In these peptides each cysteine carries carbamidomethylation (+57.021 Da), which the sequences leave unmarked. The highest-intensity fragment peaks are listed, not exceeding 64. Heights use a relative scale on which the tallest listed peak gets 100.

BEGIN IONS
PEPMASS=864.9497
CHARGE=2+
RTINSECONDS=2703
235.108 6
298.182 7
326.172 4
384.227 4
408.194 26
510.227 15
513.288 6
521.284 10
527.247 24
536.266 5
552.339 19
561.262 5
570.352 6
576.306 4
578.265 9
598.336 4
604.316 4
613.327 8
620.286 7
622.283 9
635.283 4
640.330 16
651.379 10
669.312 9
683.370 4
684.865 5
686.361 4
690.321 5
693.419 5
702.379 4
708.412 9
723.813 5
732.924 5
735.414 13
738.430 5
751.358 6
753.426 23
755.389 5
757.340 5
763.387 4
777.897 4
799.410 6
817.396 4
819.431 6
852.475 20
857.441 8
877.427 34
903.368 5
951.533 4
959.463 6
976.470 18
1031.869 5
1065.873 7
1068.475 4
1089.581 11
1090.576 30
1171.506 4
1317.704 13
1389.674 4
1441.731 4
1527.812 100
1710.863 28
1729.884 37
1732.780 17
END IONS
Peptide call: NSPIDILVNNAGINM(+15.99)K
Conf.: 99%
PTMs: oxidation on M15; Elemental formula: C73H125N21O25S; Monoisotopic mass: 1727.8876 Da; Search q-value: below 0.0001; From protein: NAD(P)-dependent dehydrogenase, short-chain alcohol dehydrogenase family (SAMN05444388_12216, A0A1M5W1U9); Measured neutral mass: 1727.885 Da; Residues whose order the peaks leave open: N1-S2, P3-I4, N10-G12, N14-K16
Matched peaks:
| m/z | ion |
|---|---|
| 326.17 | PID internal |
| 408.19 | y3 |
| 510.23 | b5-17 |
| 521.28 | y4 |
| 527.25 | b5 |
| 561.26 | y5-17 |
| 640.33 | b6 |
| 735.41 | b7-18 |
| 753.43 | b7 |
| 763.39 | y7 |
| 799.41 | y15-17^2 |
| 852.48 | b8 |
| 877.43 | y8 |
| 959.46 | y9-17 |
| 976.47 | y9 |
| 1089.58 | y10 |
| 1317.70 | y12 |
| 1527.81 | y14 |

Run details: This one is from Flavobacterium johnsoniae. Proteins were proteolysed with trypsin. The mass spectrometer used for acquisition was timsTOF Pro.